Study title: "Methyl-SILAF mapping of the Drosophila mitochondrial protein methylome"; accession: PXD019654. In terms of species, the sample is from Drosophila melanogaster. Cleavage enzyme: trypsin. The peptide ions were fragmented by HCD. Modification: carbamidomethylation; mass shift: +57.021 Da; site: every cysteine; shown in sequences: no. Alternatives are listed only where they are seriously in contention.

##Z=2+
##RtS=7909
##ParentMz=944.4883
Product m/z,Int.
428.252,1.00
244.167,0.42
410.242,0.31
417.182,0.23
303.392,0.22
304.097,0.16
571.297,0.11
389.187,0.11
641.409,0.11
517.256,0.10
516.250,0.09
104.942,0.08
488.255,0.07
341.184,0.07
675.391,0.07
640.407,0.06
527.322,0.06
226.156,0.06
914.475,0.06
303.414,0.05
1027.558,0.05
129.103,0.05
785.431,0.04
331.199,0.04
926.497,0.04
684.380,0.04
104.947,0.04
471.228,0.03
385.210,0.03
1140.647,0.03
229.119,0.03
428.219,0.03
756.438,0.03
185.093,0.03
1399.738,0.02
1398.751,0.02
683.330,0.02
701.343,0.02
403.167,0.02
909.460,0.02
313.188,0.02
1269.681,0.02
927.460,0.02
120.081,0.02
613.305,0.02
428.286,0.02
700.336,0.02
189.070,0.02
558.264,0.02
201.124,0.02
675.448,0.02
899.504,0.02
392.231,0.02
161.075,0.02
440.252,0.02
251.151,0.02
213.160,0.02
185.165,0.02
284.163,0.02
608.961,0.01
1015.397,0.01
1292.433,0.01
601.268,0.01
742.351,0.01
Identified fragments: y5 = 571.297; y6 = 684.380; y7 = 785.431; y8 = 914.475; y9 = 1027.558; y10 = 1140.647; y11 = 1269.681; b2-H2O = 185.093
Best candidate: TTSTVEELLETIPNNAR
Probability: 0.90
PTMs: none
Calculated mass: 1886.9585 Da
Precursor error: +1.9 ppm
Bonds covered: 7 of 16
Measured neutral mass: 1886.962 Da